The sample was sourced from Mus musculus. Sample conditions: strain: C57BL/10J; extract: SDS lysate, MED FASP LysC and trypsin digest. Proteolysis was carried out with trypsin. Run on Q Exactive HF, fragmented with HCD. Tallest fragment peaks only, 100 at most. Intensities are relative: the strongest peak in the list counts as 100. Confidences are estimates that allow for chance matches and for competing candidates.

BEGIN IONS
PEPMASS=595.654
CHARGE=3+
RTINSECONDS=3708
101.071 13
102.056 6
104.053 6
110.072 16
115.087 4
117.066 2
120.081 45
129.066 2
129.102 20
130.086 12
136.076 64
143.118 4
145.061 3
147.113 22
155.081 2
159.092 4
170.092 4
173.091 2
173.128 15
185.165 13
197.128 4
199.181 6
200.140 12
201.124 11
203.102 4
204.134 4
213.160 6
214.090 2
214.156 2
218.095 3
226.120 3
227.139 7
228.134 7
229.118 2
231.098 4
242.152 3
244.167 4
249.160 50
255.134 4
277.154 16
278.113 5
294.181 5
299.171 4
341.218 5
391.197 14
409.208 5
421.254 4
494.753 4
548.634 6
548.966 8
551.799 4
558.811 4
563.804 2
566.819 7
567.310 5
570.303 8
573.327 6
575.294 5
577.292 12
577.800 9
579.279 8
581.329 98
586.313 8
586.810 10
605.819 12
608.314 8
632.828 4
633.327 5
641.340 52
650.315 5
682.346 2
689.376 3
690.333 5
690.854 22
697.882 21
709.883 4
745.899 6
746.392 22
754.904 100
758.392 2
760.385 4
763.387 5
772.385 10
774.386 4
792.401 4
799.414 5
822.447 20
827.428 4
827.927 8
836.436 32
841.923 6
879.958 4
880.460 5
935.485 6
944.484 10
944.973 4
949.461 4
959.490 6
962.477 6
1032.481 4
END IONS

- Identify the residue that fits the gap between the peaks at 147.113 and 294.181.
  The match is phenylalanine (F): gap 147.068, residue mass 147.068.

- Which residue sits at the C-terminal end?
  Lysine (K).

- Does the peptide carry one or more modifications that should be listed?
  No reportable modification.

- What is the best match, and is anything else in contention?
  - LYNIAAPSRSFRDFK, almost certain

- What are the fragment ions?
  120.081: Imm-F
129.102: y1-H2O
130.086: y1-NH3
136.076: Imm-Y
147.113: y1
200.140: internal NI-CO
228.134: internal NI
249.160: a2
277.154: b2
278.113: internal YN
294.181: y2
299.171: internal NIA
391.197: b3
409.208: y3
570.303: y9^2
575.294: internal PSRSF
605.819: y10^2
632.828: y11-NH3^2
633.327: y11-NH3^2 iso1
641.340: y11^2
689.376: y12-NH3^2
697.882: y12^2
745.899: y13-H2O^2
746.392: b13^2
754.904: y13^2
799.414: y6
827.428: y14-H2O^2
827.927: y14-NH3^2
836.436: y14^2

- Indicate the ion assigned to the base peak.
  That's y13^2 at m/z 754.904, in other words the last 13 residues (NIAAPSRSFRDFK), charge 2+.

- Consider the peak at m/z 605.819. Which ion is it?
  Peak at m/z 605.819, assigned y10^2: the last 10 residues (APSRSFRDFK), charge 2+.